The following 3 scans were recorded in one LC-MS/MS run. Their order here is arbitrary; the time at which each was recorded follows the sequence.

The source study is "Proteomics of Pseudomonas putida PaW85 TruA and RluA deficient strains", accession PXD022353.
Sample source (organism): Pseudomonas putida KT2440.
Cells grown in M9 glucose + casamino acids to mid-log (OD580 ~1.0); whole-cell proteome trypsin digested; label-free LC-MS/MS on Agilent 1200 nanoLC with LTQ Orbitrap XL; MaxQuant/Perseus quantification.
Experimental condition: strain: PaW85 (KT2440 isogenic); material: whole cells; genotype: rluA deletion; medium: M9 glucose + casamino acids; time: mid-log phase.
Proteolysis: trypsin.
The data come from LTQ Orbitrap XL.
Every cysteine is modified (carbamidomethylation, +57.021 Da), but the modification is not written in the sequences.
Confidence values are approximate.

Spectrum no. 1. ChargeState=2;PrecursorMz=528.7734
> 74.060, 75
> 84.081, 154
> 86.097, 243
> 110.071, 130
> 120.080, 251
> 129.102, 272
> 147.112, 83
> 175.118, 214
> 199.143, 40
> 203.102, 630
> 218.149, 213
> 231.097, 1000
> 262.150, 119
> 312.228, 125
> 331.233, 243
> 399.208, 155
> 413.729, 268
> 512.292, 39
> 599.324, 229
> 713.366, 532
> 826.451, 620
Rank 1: TELNSLHSR
How sure: almost certain
What each peak is:
y1: 175.118
y2: 262.150
y3: 399.208
y4: 512.292
y5: 599.324
y6: 713.366
y7: 826.451
y7^2: 413.729
b2: 231.097
a1: 74.060
a2: 203.102
L/I immonium: 86.097
H immonium: 110.071
Elution time: 41.8 minutes

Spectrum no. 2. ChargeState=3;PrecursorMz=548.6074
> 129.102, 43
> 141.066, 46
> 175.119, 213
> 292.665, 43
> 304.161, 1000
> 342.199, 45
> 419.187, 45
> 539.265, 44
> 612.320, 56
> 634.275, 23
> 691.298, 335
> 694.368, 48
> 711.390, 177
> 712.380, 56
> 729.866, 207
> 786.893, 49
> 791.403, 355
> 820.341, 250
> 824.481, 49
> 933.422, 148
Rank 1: ANGNRVVLEGNTDER
How sure: almost certain
What each peak is:
y1: 175.119
y2: 304.161
y3: 419.187
y5: 634.275
y6: 691.298
y7: 820.341
y8: 933.422
y13^2: 729.866
y14^2: 786.893
b6: 612.320
b7: 711.390
b8: 824.481
b7-17: 694.368
internal VLE: 342.199
Elution time: 50.3 minutes

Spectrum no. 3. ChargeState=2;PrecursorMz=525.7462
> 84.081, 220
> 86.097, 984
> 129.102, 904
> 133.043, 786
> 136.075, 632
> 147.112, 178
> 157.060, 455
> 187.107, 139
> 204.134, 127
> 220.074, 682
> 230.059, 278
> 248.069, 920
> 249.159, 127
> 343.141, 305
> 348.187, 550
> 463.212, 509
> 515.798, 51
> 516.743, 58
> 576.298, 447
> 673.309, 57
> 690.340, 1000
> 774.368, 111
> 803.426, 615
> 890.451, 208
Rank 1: CSINLDGSGK
How sure: almost certain
What each peak is:
y1: 147.112
y2: 204.134
y4: 348.187
y5: 463.212
y6: 576.298
y7: 690.340
y8: 803.426
y9: 890.451
b2: 248.069
y1-18: 129.102
y2-17: 187.107
y7-17: 673.309
b2-18: 230.059
b3-18: 343.141
a1: 133.043
a2: 220.074
parent-18^2: 516.743
K-17 immonium: 84.081
L/I immonium: 86.097
Elution time: 63.5 minutes